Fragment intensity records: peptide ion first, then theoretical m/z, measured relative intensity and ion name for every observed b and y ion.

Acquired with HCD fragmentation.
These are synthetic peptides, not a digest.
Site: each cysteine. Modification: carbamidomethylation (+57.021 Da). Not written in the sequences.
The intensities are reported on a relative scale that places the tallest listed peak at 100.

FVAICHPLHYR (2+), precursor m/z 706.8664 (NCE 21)
175.119 26 y1
247.144 12 b2
318.181 29 b3
338.182 12 y2
475.241 15 y3
491.737 10 y7++
548.279 36 y8++
583.798 100 y9++
633.332 14 y10++
685.378 70 y5
728.355 30 b6
822.437 34 y6
982.468 59 y7
1075.551 12 b9
1095.552 17 y8
1166.589 21 y9
1238.614 12 b10

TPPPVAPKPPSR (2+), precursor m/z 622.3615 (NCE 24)
175.119 1 y1
199.108 14 b2
296.160 4 b3
456.257 2 y4
474.785 2 y9++
492.282 2 b5
523.311 100 y10++
563.319 4 b6
571.838 22 y11++
681.404 9 y6
752.441 3 y7
788.466 1 b8
948.562 8 y9
1045.615 33 y10

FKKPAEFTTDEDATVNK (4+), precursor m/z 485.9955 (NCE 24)
147.113 7 y1
231.140 5 y4++
261.156 20 y2
266.658 5 y5++
276.171 6 b2
324.172 2 y6++
351.203 2 b6++
360.224 32 y3
404.266 2 b3
424.737 4 b7++
432.215 4 b11+++
461.272 59 y4
470.558 2 b12+++
475.261 13 b8++
525.785 18 b9++
527.919 2 b14+++
532.309 30 y5
583.298 100 b10++
647.336 29 y6
647.819 41 b11++
701.398 3 b6
705.333 75 b12++
740.851 13 b13++
776.378 4 y7
791.375 2 b14++
848.466 2 b7
891.405 1 y8
949.514 2 b8

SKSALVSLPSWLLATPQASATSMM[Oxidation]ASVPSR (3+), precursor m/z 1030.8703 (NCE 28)
175.119 24 y1
216.134 9 b2
359.204 100 y3
458.272 17 y4
487.287 7 b5
545.304 17 y5
586.356 21 b6
616.341 18 y6
673.388 7 b7
763.377 16 y7
768.861 33 y15++
786.472 23 b8
819.385 8 y16++
894.417 8 y8
969.538 8 b19++
981.449 18 y9
1082.497 28 y10
1153.534 25 y11
1156.636 13 b11
1240.566 21 y12
1269.720 13 b12
1273.653 7 b25++
1311.603 22 y13
1382.804 7 b13
1394.722 9 y27++
1439.662 8 y14
1536.714 56 y15
1554.889 10 b15
1637.762 9 y16

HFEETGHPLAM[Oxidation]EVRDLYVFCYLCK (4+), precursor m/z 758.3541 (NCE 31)
147.113 36 y1
285.135 48 b2
307.143 100 y2
414.177 8 b3
419.678 64 b7++
468.204 6 b8++
524.746 10 b9++
543.220 10 b4
583.291 13 y4
589.270 8 b15+++
644.267 8 b5
681.319 36 b17+++
698.304 7 b12++
701.289 75 b6
714.342 23 b18+++
731.690 31 y17+++
743.321 37 y5
763.365 13 b19+++
796.383 8 y19+++
818.405 35 y12++
838.348 58 b7
882.926 9 y13++
883.402 11 b15++
890.390 30 y6
916.094 10 y22+++
939.944 10 b16++
956.444 14 y14++
965.117 7 y23+++
989.458 19 y7
991.962 15 y15++
1021.475 21 b17++
1048.504 11 y16++
1071.010 18 b18++
1097.031 42 y17++
1144.544 11 b19++
1152.522 7 y8

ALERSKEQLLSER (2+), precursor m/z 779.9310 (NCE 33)
175.119 100 y1
185.128 20 b2
304.162 8 y2
314.171 4 b3
391.194 21 y3
470.272 29 b4
471.754 4 b8++
501.783 2 y8++
504.278 13 y4
528.296 10 b9++
545.299 3 y9++
557.304 7 b5
584.838 4 b10++
617.362 12 y5
623.349 80 y10++
628.354 5 b11++
685.399 14 b6
687.870 12 y11++
692.875 7 b12++
744.412 4 y12++
745.420 51 y6
814.442 27 b7
874.463 26 y7
942.500 10 b8
1002.558 19 y8
1055.584 15 b9
1089.590 39 y9
1168.668 15 b10
1255.700 4 b11
1384.743 38 b12

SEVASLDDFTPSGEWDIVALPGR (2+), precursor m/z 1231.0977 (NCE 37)
175.119 34 y1
217.082 50 b2
316.150 45 b3
329.193 100 y3
387.187 11 b4
442.277 21 y4
474.219 9 b5
513.314 30 y5
612.383 27 y6
725.467 51 y7
840.494 12 y8
1026.573 13 y9
1299.669 7 y12
1396.722 76 y13
1497.770 13 y14
1644.838 12 y15

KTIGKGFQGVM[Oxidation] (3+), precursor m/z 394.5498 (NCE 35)
166.053 100 y1
230.150 6 b2
265.122 3 y2
322.143 1 y3
343.234 5 b3
366.724 3 b7++
400.255 5 b4
459.264 3 b9++
508.798 1 b10++
528.350 3 b5
585.372 3 b6
732.440 3 b7
839.408 1 y8
860.499 3 b8
917.520 3 b9